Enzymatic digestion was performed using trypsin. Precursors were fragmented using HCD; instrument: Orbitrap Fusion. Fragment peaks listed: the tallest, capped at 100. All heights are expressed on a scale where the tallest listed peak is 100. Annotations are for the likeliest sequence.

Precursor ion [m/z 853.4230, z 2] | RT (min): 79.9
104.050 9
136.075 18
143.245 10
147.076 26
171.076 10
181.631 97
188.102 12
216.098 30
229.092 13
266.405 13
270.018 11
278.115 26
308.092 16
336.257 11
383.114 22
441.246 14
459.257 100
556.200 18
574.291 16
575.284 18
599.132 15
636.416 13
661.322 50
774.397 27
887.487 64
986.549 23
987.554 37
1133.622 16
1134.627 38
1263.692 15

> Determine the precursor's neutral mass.
From (m/z − 1.00728) × 2 we get 1704.831 Da.

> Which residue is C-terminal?
It is lysine (K).

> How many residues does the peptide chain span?
Residue count: 16.

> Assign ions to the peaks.
y5: 459.26
y9: 887.49
y7: 661.32
b2: 216.10
y8: 774.40
y10: 986.55
b5-NH3: 556.20
y6: 574.29
y11: 1133.62
y5-H2O: 441.25
int NN: 229.09
a2: 188.10

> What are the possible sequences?
NTNNEFVLISDPTGGK
Confidence: 99%

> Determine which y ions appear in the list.
y5, y6, y7, y8, y9, y10 and y11.

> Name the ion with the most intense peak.
m/z 459.257 is labelled y5, which refers to the last 5 residues (PTGGK), charge 1+.

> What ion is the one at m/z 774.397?
What appears at m/z 774.397 is y8, namely the last 8 residues (ISDPTGGK), charge 1+.